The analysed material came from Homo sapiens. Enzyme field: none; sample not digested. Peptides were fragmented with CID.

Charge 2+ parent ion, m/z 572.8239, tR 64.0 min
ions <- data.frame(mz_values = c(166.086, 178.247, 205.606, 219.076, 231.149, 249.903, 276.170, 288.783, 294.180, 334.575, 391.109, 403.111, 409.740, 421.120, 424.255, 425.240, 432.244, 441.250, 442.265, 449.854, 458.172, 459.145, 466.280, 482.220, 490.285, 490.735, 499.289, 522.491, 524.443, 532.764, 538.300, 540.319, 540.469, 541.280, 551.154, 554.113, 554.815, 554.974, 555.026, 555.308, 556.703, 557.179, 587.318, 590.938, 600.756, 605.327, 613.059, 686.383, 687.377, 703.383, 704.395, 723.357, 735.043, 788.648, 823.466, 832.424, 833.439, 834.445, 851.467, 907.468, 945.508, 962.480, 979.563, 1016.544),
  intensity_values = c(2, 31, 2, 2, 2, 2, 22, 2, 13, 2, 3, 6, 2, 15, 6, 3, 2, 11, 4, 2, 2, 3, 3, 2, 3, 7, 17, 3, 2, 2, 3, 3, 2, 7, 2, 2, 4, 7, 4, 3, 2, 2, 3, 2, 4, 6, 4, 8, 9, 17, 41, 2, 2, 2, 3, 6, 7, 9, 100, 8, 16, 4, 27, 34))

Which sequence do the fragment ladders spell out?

The neutral mass calculated from the precursor m/z 572.8239 and charge 2+ is 1143.633 Da.

y ions: C-terminus first, starting mass water plus a proton (19.018):
y1 166.086: +147.068 = F
y2 294.180: +128.094 = K
y3 441.250: +147.070 = F
y4 540.319: +99.069 = V
y5 703.383: +163.064 = Y
y6 832.424: +129.041 = E
y7 945.508: +113.084 = L/I
y8 1016.544: +71.036 = A
From: last y ion; to: whole peptide (MH+); difference: 128.10 = K

Stepping through the b ions from the N-terminus, beginning from a proton (1.007):
b? 442.265: +441.258 = a stretch that the mass alone does not identify
b? 605.327: +163.062 = Y
b? 704.395: +99.068 = V
b? 851.467: +147.072 = F
b? 979.563: +128.096 = K
The whole peptide (MH+ - H2O) lies 147.07 above the last b ion, matching F

The matching sequence is KALEYVFKF, which has a calculated mass of 1143.633 Da. These steps cannot tell L from I.

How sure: 99%
Ions assigned:
851.467	b7
704.395	b6
1016.544	y8
979.563	b8
276.170	y2-H2O
703.383	y5
945.508	y7
294.180	y2
441.250	y3
687.377	b6-NH3
834.445	b7-NH3
686.383	b6-H2O
424.255	b4-H2O
605.327	b5
832.424	y6
442.265	b4
540.319	y4
425.240	b4-NH3
823.466	a7
490.285	b8^2+
587.318	b5-H2O
538.300	YVFK internal
166.086	y1